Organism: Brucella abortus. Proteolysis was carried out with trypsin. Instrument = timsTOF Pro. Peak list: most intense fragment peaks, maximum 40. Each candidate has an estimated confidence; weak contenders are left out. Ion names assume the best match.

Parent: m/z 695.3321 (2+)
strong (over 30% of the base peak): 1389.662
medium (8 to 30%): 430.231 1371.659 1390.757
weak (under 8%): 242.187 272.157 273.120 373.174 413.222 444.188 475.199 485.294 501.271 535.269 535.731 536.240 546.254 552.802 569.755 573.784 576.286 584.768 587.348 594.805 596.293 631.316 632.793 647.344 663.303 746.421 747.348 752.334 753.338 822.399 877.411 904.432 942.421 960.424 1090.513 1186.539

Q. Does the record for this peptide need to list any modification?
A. None.

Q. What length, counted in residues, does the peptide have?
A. Number of residues: 12.

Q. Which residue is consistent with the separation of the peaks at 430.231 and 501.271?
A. Observed 71.040, residue mass 71.037, matched to alanine (A).

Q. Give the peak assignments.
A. [(430.231, "y4"), (501.271, "y5"), (904.432, "y8"), (1090.513, "y9"), (752.334, "b6"), (960.424, "b8"), (1186.539, "b10"), (942.421, "b8-H2O"), (584.768, "b10-H2O^2+"), (272.157, "a3"), (1389.662, "p")]

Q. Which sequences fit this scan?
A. EAVWHEHAPEGK (confidence 99%)